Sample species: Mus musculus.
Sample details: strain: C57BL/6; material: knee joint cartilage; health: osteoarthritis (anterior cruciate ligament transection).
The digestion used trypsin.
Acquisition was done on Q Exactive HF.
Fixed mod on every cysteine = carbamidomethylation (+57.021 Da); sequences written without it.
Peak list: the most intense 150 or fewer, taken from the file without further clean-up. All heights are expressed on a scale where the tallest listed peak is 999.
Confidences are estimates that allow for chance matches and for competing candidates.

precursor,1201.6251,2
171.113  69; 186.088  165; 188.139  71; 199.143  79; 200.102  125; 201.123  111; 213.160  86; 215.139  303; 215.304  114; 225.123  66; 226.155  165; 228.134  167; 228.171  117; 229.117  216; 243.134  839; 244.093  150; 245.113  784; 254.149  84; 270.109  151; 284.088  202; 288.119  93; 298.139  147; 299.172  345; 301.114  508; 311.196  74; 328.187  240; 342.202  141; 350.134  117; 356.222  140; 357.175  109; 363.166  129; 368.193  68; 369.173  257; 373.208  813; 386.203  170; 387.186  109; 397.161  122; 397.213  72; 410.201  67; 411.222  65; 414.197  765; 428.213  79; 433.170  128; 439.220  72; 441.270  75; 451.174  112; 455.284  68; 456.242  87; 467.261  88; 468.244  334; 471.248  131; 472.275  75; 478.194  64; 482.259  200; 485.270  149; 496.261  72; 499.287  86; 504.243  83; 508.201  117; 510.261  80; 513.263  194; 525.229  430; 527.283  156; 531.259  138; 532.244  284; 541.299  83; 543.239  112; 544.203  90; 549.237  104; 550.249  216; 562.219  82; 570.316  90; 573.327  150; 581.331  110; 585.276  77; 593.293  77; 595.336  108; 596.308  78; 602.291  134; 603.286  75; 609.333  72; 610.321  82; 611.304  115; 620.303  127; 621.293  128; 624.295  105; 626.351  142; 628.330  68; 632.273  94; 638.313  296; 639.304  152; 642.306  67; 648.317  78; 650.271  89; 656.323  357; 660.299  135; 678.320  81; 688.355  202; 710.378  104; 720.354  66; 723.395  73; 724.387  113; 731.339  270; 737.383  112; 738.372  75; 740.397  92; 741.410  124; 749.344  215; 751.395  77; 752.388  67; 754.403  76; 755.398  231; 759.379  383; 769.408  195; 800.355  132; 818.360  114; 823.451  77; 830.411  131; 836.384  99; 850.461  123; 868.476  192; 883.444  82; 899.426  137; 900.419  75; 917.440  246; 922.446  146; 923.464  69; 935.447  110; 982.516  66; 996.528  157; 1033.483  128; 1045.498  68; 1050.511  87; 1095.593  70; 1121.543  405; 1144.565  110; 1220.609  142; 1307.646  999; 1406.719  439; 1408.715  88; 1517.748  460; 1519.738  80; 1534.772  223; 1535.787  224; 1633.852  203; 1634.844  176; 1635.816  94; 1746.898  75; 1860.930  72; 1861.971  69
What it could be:
#1 LEIGQDLVQVSVAQYADTVKPE (confidence 99%)
Mass error: -0.8 ppm
Matched intensity: 57%
Bond coverage: 18 of 21
Protein match: Collagen alpha-3(VI) chain (Col6a3, E9PWQ3)
Precursor neutral mass: 2401.236 Da
Ion assignments:
171.113 IG internal
186.088 GQ internal
200.102 AQ internal
201.123 TV internal
213.160 LV internal
215.139 a(2)
225.123 b(2)-H2O
226.155 KP internal
228.134 VQ internal
228.171 VK internal
229.117 DL internal
243.134 b(2)
244.093 QD internal
245.113 y(2)
270.109 ADT-H2O internal
288.119 ADT internal
299.172 IGQ internal
301.114 GQD internal
328.187 DLV internal
350.134 YAD internal
356.222 b(3)
357.175 QDL internal
363.166 AQY internal
373.208 y(3)
386.203 SVAQ internal
387.186 ADTV internal
414.197 IGQD internal
428.213 EIGQ internal
456.242 QDLV internal
472.275 y(4)
478.194 QYAD internal
541.299 b(5)
573.327 y(5)
602.291 y(11)-NH3 2+
628.330 a(6)
638.313 b(6)-H2O
639.304 b(6)-NH3
656.323 b(6)
688.355 y(6)
741.410 a(7)
751.395 b(7)-H2O
752.388 b(7)-NH3
759.379 y(7)
769.408 b(7)
850.461 b(8)-H2O
868.476 b(8)
922.446 y(8)
996.528 b(9)
1033.483 y(9)-NH3
1050.511 y(9)
1095.593 b(10)
1121.543 y(10)
1220.609 y(11)
1307.646 y(12)
1406.719 y(13)
1517.748 y(14)-NH3
1534.772 y(14)
1535.787 y(14) M+1
1633.852 y(15)
1634.844 y(15) M+1
1746.898 y(16)
1861.971 y(17)